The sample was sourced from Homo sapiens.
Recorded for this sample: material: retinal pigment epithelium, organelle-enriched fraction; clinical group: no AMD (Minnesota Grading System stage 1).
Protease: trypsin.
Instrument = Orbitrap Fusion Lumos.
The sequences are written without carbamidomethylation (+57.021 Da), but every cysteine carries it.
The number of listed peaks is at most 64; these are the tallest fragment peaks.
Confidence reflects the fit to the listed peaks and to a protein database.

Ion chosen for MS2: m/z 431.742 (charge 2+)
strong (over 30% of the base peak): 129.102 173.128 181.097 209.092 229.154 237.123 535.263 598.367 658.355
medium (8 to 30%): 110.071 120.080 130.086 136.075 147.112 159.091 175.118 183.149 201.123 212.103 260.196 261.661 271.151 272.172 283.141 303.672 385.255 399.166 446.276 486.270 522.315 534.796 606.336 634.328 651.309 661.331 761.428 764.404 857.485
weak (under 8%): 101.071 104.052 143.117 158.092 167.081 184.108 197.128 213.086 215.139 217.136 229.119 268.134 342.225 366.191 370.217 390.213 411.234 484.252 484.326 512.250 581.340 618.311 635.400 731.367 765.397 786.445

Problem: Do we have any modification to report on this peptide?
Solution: No reportable modification.

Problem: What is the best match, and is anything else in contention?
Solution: TYNRVPL
Posterior probability: 99%
Also possible: none in contention

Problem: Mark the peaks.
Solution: 237.123 [a(2)], 598.367 [y(5)], 229.154 [y(2)], 535.263 [b(4)], 761.428 [y(6)], 634.328 [b(5)], 136.075 [Imm-Y], 606.336 [a(5)], 268.134 [b(4)(2+)], 484.326 [y(4)], 581.340 [y(5)-NH3], 370.217 [int NRV], 366.191 [b(6)(2+)]

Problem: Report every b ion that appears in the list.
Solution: b4, b5 and b6.

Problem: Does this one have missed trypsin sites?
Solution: Missed after R4; count 1.